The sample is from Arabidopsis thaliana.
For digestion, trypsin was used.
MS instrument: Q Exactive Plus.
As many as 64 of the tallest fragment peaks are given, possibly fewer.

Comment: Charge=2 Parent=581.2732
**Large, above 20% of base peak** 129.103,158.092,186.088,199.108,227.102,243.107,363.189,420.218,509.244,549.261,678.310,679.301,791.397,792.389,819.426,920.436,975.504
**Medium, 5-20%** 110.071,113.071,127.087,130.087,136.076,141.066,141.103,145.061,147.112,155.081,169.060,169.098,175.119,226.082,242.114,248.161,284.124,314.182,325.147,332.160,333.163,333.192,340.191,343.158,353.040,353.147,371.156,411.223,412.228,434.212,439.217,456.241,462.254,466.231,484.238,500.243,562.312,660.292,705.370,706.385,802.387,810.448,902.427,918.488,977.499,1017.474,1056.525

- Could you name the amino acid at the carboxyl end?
  Arginine, written R.

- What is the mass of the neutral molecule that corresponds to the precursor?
  1160.532 Da, i.e. (m/z − 1.00728) × 2.

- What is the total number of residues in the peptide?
  It contains 11 residues.

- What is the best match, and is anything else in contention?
  SGPELEESGTR (prob. 99%)

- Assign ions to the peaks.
  678.310 (y6+); 791.397 (y7+); 509.244 (y9++); 227.102 (int. PE); 158.092 (y1-NH3+); 549.261 (y5+); 920.436 (y8+); 199.108 (int. PE-CO); 420.218 (y4+); 371.156 (b4+); 175.119 (y1+); 242.114 (b3+); 353.147 (b4-H2O+); 284.124 (int. GPE); 500.243 (y9-H2O++); 155.081 (int. GP); 902.427 (y8-H2O+); 127.087 (int. GP-CO); 145.061 (b2+); 484.238 (b5+); 660.292 (y6-H2O+); 1017.474 (y9+); 333.192 (y3+); 466.231 (b5-H2O+)
Likely also present: NAGVNGSVVSEK (2+), giving 147.112 (y1+); 186.088 (b2+); 243.107 (b3+); 363.189 (y3+); 462.254 (y4+); 819.426 (y8+); 918.488 (y9+)